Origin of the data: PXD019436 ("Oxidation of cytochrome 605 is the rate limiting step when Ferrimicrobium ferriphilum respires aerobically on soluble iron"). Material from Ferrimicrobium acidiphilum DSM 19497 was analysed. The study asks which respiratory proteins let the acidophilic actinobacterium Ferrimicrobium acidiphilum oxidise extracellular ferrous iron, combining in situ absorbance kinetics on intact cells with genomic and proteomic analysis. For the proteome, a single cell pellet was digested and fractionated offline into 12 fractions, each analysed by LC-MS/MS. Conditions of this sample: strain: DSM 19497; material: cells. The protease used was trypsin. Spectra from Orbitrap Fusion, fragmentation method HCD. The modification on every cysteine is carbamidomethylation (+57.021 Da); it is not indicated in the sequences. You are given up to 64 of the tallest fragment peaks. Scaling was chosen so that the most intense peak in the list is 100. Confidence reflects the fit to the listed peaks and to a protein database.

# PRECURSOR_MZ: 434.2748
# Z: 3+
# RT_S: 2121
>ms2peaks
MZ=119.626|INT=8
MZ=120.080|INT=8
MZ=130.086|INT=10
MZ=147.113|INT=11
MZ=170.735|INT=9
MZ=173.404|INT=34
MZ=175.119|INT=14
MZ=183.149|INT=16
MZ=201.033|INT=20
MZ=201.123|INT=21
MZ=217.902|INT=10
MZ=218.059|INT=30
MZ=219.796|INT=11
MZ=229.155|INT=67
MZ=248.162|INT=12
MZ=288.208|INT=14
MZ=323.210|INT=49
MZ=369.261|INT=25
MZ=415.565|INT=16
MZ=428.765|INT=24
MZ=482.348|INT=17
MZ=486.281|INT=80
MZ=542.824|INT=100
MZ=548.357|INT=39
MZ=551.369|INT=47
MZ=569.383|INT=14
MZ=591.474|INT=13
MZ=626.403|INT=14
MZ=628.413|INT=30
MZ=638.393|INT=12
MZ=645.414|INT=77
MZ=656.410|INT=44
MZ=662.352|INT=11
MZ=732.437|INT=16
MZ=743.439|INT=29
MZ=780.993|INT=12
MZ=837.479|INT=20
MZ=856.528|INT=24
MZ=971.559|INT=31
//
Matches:
#1 RLVLSSPLFIR | very strong
Modifications: none; Elemental formula: C61H105N17O14; Monoisotopic mass: 1299.8027 Da; Precursor mass error: -0.1 ppm; Share of listed intensity explained: 39%; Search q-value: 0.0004; Organism: Ferrimicrobium acidiphilum; Precursor neutral mass: 1299.803 Da; Residues whose order the peaks leave open: R1-V3, L8-F9
Annotation: 175.119: y1, 288.208: y2, 548.357: y4, 645.414: y5, 323.210: y5++, 732.437: y6, 369.261: b3, 482.348: b4, 569.383: b5, 656.410: b6, 551.369: b5-H2O, 638.393: b6-H2O, 628.413: a6, 120.080: imm. F